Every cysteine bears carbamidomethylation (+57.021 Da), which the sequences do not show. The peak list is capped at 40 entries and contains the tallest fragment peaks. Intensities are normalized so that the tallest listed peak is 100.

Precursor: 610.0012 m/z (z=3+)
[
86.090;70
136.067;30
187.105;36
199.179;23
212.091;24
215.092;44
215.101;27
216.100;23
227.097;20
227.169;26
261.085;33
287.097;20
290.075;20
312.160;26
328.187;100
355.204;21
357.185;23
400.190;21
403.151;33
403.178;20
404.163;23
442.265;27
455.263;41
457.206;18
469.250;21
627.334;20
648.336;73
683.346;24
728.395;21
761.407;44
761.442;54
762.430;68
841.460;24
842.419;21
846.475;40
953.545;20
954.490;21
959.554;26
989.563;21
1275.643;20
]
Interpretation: DVLILGGGDGGILCEIVK
Est. probability: 60%
Also possible: anything else, probability 40%
Explained peaks: 648.336 y5, 215.101 b2, 328.187 b3, 954.490 b11, 187.105 a2, 287.097 internal-GGGD

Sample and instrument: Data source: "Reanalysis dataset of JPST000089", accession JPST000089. The sample is from Homo sapiens. Sample details: strain: TIG-120; material: dermal fibroblast cells. Proteolysis was carried out with trypsin. MS/MS acquired on TripleTOF 5600.